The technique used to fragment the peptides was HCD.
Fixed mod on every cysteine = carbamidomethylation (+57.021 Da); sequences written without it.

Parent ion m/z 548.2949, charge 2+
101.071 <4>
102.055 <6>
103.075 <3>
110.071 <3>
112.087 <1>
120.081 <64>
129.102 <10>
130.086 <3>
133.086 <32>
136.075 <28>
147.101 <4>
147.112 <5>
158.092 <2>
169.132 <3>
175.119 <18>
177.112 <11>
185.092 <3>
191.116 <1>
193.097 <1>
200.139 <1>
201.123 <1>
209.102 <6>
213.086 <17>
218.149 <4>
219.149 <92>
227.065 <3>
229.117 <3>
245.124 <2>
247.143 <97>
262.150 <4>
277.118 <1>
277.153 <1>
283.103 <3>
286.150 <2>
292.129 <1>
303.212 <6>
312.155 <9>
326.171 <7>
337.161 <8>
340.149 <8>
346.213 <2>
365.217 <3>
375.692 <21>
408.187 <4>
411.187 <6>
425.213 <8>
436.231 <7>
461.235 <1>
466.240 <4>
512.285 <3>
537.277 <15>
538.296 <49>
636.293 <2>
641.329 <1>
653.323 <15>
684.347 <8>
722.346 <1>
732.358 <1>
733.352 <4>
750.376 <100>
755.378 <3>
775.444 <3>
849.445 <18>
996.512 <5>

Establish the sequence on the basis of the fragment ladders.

For precursor m/z 548.2949 and charge 2+: neutral mass 1094.575 Da.

From the C-terminus, the y series, with water plus one proton (19.018) as its origin:
y1 175.119: +156.101 = R
y2 262.150: +87.031 = S
y3 425.213: +163.063 = Y
y4 538.296: +113.083 = L/I
y5 653.323: +115.027 = D
y6 750.376: +97.053 = P
y7 849.445: +99.069 = V
y8 996.512: +147.067 = F
Spacing between the final y ion and MH+: 99.07 = V

Here is the b series, read from the N-terminus and starting from a proton (1.007):
b2 247.143: +246.136 = perhaps F + V (order unknown)
b3 346.213: +99.070 = V

The assignment is VFVPDIYSR, and calculation gives its mass as 1094.576 Da. The masses do not tell L from I, so that choice is not read from the ladders.

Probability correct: 99%
Annotation:
112.09	imm R-NH3
120.08	imm F
136.08	imm Y
158.09	y1-NH3
175.12	y1
185.09	internal PD-CO
201.12	internal DI-CO
213.09	internal PD
219.15	a2
229.12	internal DI
245.12	y2-NH3
247.14	b2
262.15	y2
277.15	internal IY
312.16	internal VPD
326.17	internal PDI
346.21	b3
375.69	y6++
408.19	y3-NH3
425.21	y3
538.30	y4
636.29	y5-NH3
653.32	y5
733.35	y6-NH3
750.38	y6
849.45	y7
996.51	y8